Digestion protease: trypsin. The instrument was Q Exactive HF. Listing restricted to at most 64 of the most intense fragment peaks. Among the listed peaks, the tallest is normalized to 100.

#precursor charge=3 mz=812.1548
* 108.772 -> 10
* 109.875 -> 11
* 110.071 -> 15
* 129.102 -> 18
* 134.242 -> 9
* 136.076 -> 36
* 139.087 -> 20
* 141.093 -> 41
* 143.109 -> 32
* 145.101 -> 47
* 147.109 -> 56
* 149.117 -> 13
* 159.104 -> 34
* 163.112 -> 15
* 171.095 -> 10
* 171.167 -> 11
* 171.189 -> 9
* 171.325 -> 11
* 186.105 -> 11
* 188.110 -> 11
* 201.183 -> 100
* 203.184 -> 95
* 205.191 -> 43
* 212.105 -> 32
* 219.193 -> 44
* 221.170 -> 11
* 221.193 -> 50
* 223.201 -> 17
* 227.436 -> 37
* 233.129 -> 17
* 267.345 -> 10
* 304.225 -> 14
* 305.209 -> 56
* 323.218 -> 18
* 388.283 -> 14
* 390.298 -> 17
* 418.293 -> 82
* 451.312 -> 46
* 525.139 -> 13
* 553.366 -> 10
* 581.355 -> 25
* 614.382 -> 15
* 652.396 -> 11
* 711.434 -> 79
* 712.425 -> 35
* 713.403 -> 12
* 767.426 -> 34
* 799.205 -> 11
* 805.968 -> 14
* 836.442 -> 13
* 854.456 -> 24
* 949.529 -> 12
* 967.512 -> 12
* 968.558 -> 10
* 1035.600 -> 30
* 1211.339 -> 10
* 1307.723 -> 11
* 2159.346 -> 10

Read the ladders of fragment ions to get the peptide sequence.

From precursor m/z 812.1548 and charge 3+, the neutral mass comes to 2433.443 Da.

In the y series, reading runs from the C-terminus and begins at water plus a proton (19.018):
y1 451.312: +432.294 = K(+304.21)
y2 614.382: +163.070 = Y
y3 711.434: +97.052 = P
y? 1035.600: +324.166 = a gap, left open
Between the last y ion and the whole peptide (MH+): 1398.85 = a gap, left open

The b series is read from the N-terminus and starts from a proton (1.007):
b1 418.293: +417.286 = L/I with the terminal +304.21
b2 581.355: +163.062 = Y
b3 652.396: +71.041 = A
b4 767.426: +115.030 = D
b5 854.456: +87.030 = S

The complement of y 1035.600 lies 545.40 from b 854.456: a gap, perhaps K(+304.21) + L/I

Together the steps give (itraq8)-LYADS<545.40><324.166>PYK(itraq8), with each open stretch written as its mass. Leu and Ile weigh the same, so both are written L.

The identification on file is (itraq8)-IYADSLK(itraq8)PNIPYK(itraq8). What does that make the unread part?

545.40: LK(itraq8), 545.384 by calculation
324.166: PNI, 324.180 by calculation
The whole peptide comes to 2433.440 Da, against 2433.443 measured.

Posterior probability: 99%
Labelled peaks: y1 at 451.312; y2 at 614.382; y3 at 711.434; y6 at 1035.600; b1 at 418.293; b2 at 581.355; b3 at 652.396; b4 at 767.426; b5 at 854.456; b9^2+ at 805.968; b5-H2O at 836.442; b6-H2O at 949.529; a1 at 390.298; a2 at 553.366; immonium Y at 136.076; whole tag at 305.209